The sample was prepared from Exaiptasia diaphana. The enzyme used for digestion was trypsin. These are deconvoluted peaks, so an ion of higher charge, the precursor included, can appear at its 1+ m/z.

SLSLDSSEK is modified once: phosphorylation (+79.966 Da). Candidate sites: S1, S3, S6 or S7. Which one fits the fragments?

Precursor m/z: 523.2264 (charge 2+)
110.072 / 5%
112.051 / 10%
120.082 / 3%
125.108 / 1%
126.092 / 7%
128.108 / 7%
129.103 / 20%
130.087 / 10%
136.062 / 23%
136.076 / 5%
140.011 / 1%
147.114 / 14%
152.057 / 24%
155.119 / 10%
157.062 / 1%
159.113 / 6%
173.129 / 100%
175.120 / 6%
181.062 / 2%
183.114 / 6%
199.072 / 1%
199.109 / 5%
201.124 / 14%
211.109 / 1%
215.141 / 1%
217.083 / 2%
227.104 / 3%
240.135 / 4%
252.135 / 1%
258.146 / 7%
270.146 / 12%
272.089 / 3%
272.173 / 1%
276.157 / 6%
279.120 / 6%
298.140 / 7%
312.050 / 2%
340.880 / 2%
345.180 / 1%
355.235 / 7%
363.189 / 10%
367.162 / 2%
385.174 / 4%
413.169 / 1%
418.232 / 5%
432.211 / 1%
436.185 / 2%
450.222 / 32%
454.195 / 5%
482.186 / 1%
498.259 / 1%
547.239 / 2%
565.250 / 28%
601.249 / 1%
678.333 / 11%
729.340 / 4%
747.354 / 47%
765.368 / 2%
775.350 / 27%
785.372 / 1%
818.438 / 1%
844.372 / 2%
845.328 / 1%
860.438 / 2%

The peptide is SLS[Phospho]LDSSEK, with the modification on S3. The fragment evidence, b2 at 201.124 and y7 at 845.328, agrees with S3 but not with S1. S3 fits y4 at 450.222, y5 at 565.250 and y6 at 678.333; the alternative, S6, fails to. Putting the modification on S3 matches y4 at 450.222, y5 at 565.250 and y6 at 678.333; putting it on S7 does not.

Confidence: confident
Fragment annotation: y1 = 147.114, y2 = 276.157, y3 = 363.189, y4 = 450.222, y5 = 565.250, y6 = 678.333, y7 = 845.328, b2 = 201.124, y1-18 = 129.103, y1-17 = 130.087, y2-18 = 258.146, y3-18 = 345.180, y4-18 = 432.211, y5-18 = 547.239, y7-98 = 747.354, y8-98 = 860.438, b2-18 = 183.114, b3-98 = 270.146, b5-98 = 498.259, a2 = 173.129, int SE-18 = 199.072, int SE = 217.083